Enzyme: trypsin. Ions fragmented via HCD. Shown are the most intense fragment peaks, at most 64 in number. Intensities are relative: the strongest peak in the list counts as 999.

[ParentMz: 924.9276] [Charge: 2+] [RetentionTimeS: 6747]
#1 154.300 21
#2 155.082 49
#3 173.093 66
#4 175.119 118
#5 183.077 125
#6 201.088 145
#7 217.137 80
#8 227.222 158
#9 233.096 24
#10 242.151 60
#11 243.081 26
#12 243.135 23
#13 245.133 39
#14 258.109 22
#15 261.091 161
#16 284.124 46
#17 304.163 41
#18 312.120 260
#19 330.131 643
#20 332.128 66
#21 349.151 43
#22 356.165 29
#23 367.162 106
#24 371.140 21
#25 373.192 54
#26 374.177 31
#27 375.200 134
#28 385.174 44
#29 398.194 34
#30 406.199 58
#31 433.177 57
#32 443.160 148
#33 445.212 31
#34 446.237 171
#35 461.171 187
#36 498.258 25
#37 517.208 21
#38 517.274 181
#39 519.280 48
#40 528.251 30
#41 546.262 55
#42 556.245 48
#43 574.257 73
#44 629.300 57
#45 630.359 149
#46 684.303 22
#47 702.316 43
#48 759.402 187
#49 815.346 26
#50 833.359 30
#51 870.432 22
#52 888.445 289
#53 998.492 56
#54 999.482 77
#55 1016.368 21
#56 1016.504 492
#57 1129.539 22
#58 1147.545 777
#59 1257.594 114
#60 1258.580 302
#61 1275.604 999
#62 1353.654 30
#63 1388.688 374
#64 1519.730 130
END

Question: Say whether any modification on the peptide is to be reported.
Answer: Modifications to report: none.

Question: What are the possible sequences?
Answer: EAEMIQMQEELAAAER - almost certain, 99%

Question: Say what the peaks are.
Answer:
m/z 173.09: a2+
m/z 175.12: y1+
m/z 183.08: b2-H2O+
m/z 201.09: b2+
m/z 217.14: int. MI-CO
m/z 233.10: int. EM-CO
m/z 242.15: int. IQ
m/z 243.08: int. EM-H2O
m/z 243.14: int. EL
m/z 245.13: int. MI
m/z 258.11: int. QE
m/z 261.09: int. EM
m/z 304.16: y2+
m/z 312.12: b3-H2O+
m/z 330.13: b3+
m/z 332.13: int. AEM
m/z 356.17: int. EMI-H2O
m/z 373.19: int. MIQ
m/z 374.18: int. EMI
m/z 375.20: y3+
m/z 433.18: a4+
m/z 443.16: b4-H2O+
m/z 445.21: int. AEMI
m/z 446.24: y4+
m/z 461.17: b4+
m/z 517.21: int. QMQE
m/z 517.27: y5+
m/z 546.26: a5+
m/z 556.25: b5-H2O+
m/z 574.26: b5+
m/z 629.30: y11-H2O++
m/z 630.36: y6+
m/z 684.30: b6-H2O+
m/z 702.32: b6+
m/z 759.40: y7+
m/z 815.35: b7-H2O+
m/z 833.36: b7+
m/z 870.43: y8-H2O+
m/z 888.45: y8+
m/z 998.49: y9-H2O+
m/z 999.48: y9-NH3+
m/z 1016.50: y9+
m/z 1129.54: y10-H2O+
m/z 1147.55: y10+
m/z 1257.59: y11-H2O+
m/z 1258.58: y11-NH3+
m/z 1275.60: y11+
m/z 1388.69: y12+
m/z 1519.73: y13+

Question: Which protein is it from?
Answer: Myosin-9 isoform X1 (myh9b, A0AC58J082), residues 1682 to 1697.

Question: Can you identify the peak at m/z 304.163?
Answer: Ion y2+ is the peak at m/z 304.163: the last 2 residues (ER), charge 1+.